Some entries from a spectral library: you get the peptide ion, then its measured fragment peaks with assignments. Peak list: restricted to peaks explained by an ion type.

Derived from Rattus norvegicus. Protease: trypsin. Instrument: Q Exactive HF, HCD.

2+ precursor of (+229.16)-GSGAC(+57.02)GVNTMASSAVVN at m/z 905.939
[
104.05[48%] imm M
133.06[44%] y1
198.09[11%] SGA-H2O internal
215.10[13%] y2-NH3
216.10[11%] SGA internal
228.10[22%] ASS-H2O internal
232.13[45%] y2
246.11[10%] ASS internal
258.14[12%] SAV internal
304.13[7%] TMA internal
345.18[14%] SSAV internal
502.28[20%] b4
662.31[33%] b5
719.34[20%] b6
790.41[12%] a7
818.40[100%] b7
932.45[51%] b8
1015.48[22%] b9-H2O
1033.50[64%] b9
1136.55[6%] a10
1164.54[38%] b10
1235.58[25%] b11
1409.63[9%] b13
1480.67[14%] b14
1579.73[9%] b15
]
Posterior probability: 99%